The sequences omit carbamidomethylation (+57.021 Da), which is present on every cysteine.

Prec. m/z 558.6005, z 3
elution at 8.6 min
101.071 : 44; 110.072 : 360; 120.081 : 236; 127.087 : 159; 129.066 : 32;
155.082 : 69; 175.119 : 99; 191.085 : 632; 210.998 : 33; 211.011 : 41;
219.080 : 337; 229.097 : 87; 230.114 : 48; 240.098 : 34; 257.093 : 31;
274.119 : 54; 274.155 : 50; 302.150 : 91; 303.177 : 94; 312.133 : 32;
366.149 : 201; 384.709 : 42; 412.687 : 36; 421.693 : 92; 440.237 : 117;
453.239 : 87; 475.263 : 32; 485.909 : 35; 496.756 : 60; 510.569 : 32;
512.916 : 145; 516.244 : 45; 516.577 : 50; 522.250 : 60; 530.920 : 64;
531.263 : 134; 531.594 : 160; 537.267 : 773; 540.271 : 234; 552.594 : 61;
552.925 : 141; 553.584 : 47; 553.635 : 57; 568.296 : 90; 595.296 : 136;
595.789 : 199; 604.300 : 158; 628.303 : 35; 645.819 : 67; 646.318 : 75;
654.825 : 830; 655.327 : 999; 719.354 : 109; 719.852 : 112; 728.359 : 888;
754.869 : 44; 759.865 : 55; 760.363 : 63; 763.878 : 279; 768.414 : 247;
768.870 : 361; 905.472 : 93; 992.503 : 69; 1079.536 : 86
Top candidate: M[Oxidation]AFTQSSHLSQHQR
ID confidence: 0.99
Mods: oxidation on M1
Elemental formula: C69H108N24O23S
Calculated mass: 1672.7740 Da
Precursor mass error: +3.4 ppm
Source protein: Zinc finger protein 420 (ZNF420, Q8TAQ5)
Location: 510-523
Measured neutral mass: 1672.780 Da
Order taken from the database: none
Fragment ions:
101.071 : 44 imm Q; 110.072 : 360 imm H; 120.081 : 236 imm F; 127.087 : 159 ?; 129.066 : 32 ?;
155.082 : 69 b2-CH4SO+; 175.119 : 99 y1+; 191.085 : 632 a2+; 210.998 : 33 ?; 211.011 : 41 ?;
219.080 : 337 b2+; 229.097 : 87 ?; 230.114 : 48 int(TQ); 240.098 : 34 ?; 257.093 : 31 ?;
274.119 : 54 ?; 274.155 : 50 ?; 302.150 : 91 b3-CH4SO+; 303.177 : 94 y2+; 312.133 : 32 int(SSH);
366.149 : 201 b3+; 384.709 : 42 y6++; 412.687 : 36 ?; 421.693 : 92 ?; 440.237 : 117 y3+;
453.239 : 87 y7++; 475.263 : 32 ?; 485.909 : 35 y12+++; 496.756 : 60 y8++; 510.569 : 32 ?;
512.916 : 145 ?; 516.244 : 45 ?; 516.577 : 50 ?; 522.250 : 60 ?; 530.920 : 64 ?;
531.263 : 134 y9-H2O++; 531.594 : 160 ?; 537.267 : 773 p-CH4SO+++; 540.271 : 234 y9++; 552.594 : 61 p-H2O+++;
552.925 : 141 p-NH3+++; 553.584 : 47 ?; 553.635 : 57 ?; 568.296 : 90 y4+; 595.296 : 136 y10-H2O++;
595.789 : 199 y10-NH3++; 604.300 : 158 y10++; 628.303 : 35 ?; 645.819 : 67 y11-H2O++; 646.318 : 75 y11-NH3++;
654.825 : 830 y11++; 655.327 : 999 y5+; 719.354 : 109 y12-H2O++; 719.852 : 112 y12-NH3++; 728.359 : 888 y12++;
754.869 : 44 y13-H2O++; 759.865 : 55 ?; 760.363 : 63 ?; 763.878 : 279 y13++; 768.414 : 247 y6+;
768.870 : 361 ?; 905.472 : 93 y7+; 992.503 : 69 y8+; 1079.536 : 86 y9+

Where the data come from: The analysed material came from Homo sapiens. Recorded for this sample: strain: U2OS; material: cells; method: Q Exactive HF; fraction: F5. The proteins underwent trypsin digestion. The fragments were produced by HCD.